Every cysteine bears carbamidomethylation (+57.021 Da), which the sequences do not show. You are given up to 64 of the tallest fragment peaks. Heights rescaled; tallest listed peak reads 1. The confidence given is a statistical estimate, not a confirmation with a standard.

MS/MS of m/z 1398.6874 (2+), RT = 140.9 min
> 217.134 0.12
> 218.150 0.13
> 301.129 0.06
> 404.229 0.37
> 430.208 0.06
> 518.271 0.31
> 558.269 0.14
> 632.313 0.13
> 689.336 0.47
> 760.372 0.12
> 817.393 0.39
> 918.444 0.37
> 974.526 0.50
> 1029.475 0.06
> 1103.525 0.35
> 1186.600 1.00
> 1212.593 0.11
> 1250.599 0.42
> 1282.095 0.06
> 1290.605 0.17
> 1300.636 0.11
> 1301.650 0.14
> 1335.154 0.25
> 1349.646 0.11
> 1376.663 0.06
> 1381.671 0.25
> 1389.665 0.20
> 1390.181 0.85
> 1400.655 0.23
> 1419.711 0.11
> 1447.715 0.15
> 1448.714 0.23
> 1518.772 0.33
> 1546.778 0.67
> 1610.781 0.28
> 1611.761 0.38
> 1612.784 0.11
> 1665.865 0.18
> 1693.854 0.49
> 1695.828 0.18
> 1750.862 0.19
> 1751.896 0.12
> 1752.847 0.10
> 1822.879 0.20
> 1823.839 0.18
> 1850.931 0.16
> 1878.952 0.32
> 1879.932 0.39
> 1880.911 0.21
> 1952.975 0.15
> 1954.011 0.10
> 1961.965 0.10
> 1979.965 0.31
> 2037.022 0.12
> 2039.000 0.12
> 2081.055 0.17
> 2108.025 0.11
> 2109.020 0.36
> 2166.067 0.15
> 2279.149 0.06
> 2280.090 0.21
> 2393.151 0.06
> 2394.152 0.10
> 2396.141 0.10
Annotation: 218.15 y2; 301.13 NW internal; 404.23 y3; 430.21 b5; 518.27 y4; 558.27 b6; 632.31 y5; 689.34 y6; 760.37 y7; 817.39 y8; 974.53 b9; 1186.60 b11; 1212.59 y22++; 1300.64 b12; 1301.65 b12 isotope; 1349.65 y13; 1389.67 p-H2O++; 1390.18 p-NH3++; 1419.71 a13; 1447.72 b13; 1448.71 b13 isotope; 1610.78 y15; 1822.88 y17; 1961.97 b18-H2O; 1979.97 b18; 2037.02 b19; 2108.03 b20; 2109.02 y19-NH3; 2393.15 b23; 2394.15 b23 isotope
Proposed peptide: AGPFGQLFRPDNFIFGQSGAGNNWAK
Certainty: 99%
PTMs: none; Calculated monoisotopic mass: 2795.3568 Da; Intensity explained: 50%; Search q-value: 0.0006; Neutral mass: 2795.360 Da; Order taken from the database: A1-F4, L7-R9, P10-D11, I14-S18, A25-K26

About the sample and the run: enzyme=trypsin. Acquisition was done on Q Exactive.